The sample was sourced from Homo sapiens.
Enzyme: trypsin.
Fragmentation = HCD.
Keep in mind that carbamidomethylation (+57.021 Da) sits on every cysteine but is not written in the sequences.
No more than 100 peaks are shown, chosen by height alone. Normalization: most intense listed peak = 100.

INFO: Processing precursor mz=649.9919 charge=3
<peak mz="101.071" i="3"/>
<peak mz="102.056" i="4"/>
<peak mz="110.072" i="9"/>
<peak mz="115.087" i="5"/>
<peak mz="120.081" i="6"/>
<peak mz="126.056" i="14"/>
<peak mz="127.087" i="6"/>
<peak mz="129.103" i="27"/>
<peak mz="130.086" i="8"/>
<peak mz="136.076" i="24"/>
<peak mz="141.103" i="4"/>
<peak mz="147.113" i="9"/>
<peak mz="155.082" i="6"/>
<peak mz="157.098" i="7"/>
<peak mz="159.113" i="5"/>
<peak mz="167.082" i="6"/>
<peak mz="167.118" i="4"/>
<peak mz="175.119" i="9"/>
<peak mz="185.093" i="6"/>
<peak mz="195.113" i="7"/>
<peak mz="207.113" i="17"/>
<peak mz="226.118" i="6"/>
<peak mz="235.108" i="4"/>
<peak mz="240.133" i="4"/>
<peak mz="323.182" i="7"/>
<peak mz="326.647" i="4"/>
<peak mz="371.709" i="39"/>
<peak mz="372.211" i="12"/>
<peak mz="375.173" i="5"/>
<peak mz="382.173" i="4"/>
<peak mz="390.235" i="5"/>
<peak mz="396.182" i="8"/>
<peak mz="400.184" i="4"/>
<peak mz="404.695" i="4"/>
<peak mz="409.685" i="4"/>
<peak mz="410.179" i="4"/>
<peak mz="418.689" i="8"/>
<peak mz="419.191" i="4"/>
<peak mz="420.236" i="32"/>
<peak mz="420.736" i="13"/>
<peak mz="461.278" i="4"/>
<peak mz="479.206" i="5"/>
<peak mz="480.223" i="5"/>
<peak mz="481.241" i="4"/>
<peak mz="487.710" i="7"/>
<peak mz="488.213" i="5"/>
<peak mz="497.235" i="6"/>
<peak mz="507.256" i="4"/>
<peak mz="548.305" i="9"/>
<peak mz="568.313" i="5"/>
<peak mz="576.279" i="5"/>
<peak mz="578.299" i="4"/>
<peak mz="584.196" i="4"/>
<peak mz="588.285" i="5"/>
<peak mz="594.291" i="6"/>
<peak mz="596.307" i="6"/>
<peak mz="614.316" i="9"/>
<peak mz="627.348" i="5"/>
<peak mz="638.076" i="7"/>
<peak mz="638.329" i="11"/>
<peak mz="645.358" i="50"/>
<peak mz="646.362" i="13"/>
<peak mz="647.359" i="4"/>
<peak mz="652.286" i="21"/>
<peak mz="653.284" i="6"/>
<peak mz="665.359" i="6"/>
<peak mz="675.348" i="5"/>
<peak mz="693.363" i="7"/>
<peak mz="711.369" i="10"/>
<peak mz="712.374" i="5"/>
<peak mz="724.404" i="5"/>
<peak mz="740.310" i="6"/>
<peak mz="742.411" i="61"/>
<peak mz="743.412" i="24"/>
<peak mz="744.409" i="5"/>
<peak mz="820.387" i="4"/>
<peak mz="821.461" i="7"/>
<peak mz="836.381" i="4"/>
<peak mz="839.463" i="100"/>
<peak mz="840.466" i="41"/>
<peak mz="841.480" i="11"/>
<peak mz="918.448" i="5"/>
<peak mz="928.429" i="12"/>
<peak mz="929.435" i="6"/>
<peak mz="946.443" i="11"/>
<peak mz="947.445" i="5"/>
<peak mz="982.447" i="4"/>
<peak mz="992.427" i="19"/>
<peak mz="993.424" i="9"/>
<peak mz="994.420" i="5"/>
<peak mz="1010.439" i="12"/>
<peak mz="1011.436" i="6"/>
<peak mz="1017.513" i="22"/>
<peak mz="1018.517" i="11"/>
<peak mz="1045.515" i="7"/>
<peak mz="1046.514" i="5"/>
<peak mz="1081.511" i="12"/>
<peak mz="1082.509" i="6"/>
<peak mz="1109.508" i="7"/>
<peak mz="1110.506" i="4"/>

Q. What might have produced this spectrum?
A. AYM[Oxidation]RNPSSSVPPPSAGSVK
Confidence: 99%
Could also be: -

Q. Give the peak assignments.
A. 147.11 = y(1); 390.24 = y(4); 461.28 = y(5); 548.31 = y(6); 645.36 = y(7); 323.18 = y(7)++; 742.41 = y(8); 371.71 = y(8)++; 839.46 = y(9); 420.24 = y(9)++; 235.11 = b(2); 652.29 = b(5); 326.65 = b(5)++; 375.17 = b(6)++; 836.38 = b(7); 418.69 = b(7)++; 1010.44 = b(9); 1109.51 = b(10); 129.10 = y(1)-H2O; 130.09 = y(1)-NH3; 627.35 = y(7)-H2O; 724.40 = y(8)-H2O; 821.46 = y(9)-H2O; 588.29 = b(5)-CH4SO; 409.69 = b(7)-H2O++; 410.18 = b(7)-NH3++; 946.44 = b(9)-CH4SO; 992.43 = b(9)-H2O; 207.11 = a(2); 982.45 = a(9); 1081.51 = a(10); 157.10 = internal PS-CO; 167.08 = internal PS-H2O; 167.12 = internal PP-CO; 185.09 = internal PS; 195.11 = internal PP; 400.18 = internal PSAGS; 497.24 = internal PPSAGS; 507.26 = internal PPPSAG; 136.08 = immonium Y; 372.21 = y(8)++ M+1; 419.19 = b(7)++ M+1; 420.74 = y(9)++ M+1; 646.36 = y(7) M+1; 653.28 = b(5) M+1; 743.41 = y(8) M+1; 744.41 = y(8) M+2; 840.47 = y(9) M+1; 947.45 = b(9)-CH4SO M+1; 993.42 = b(9)-H2O M+1; 994.42 = b(9)-H2O M+2; 1011.44 = b(9) M+1; 1082.51 = a(10) M+1; 1110.51 = b(10) M+1

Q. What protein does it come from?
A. LIM domain only protein 7 (LMO7, Q8WWI1), residues 1557 to 1575.

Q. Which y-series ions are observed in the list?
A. y1, y4, y5, y6, y7, y8 and y9.

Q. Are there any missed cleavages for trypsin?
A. The sequence shows 1: after R4.